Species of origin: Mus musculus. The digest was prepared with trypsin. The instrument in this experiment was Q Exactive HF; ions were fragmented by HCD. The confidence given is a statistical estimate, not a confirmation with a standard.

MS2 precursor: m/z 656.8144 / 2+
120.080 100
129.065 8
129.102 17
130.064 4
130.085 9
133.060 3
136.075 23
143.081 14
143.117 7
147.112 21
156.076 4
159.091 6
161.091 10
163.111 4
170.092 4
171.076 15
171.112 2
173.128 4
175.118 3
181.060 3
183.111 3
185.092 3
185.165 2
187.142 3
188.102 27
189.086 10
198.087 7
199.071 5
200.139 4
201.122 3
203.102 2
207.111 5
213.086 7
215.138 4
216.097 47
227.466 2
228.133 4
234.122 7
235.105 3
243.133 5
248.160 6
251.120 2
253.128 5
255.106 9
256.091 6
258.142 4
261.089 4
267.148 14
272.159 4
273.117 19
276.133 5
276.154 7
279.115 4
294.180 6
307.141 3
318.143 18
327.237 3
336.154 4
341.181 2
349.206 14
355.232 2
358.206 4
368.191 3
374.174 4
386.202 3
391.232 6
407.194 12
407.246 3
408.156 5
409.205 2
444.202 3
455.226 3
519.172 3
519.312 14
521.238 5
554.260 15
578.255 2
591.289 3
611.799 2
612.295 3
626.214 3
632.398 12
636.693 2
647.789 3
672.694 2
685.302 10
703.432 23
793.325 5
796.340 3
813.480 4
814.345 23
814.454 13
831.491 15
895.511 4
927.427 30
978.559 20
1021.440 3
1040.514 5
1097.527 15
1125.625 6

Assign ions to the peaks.
ion	m/z
y_1 +K	147.11
y_2 +E	276.15
y_3 +M	407.19
y_4 +F	554.26
y_5 +M	685.30
y_6 +E	814.35
y_7 +I	927.43
y_8 +I	1040.51
y_9 +G	1097.53
b_2 +NT	216.10
b_3 +G	273.12
b_4 +I	386.20
y_1-H2O	129.10
y_1-NH3	130.09
y_2-H2O	258.14
y_6-H2O	796.34
b_2-H2O	198.09
b_2-NH3	199.07
b_3-H2O	255.11
b_3-NH3	256.09
b_4-H2O	368.19
a_2	188.10
a_4	358.21
int GI-CO	143.12
int GI	171.11
int IE-CO	215.14
int IE	243.13
int MF-CO	251.12
int EM	261.09
int TGI	272.16
int MF	279.12
int IEM	374.17
int EMF	408.16
int IEMF	521.24
F immonium	120.08

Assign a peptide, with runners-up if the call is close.
NTGIIEMFMEK (almost certain, 99%)
Another precursor seems to contribute: TSFFQALGITTK (2+), giving b_2 189.09, y_2 248.16, b_3 336.15, y_3 349.21, y_5 519.31, y_6 632.40, y_7 703.43, y_8 831.49, y_9 978.56, y_10 1125.63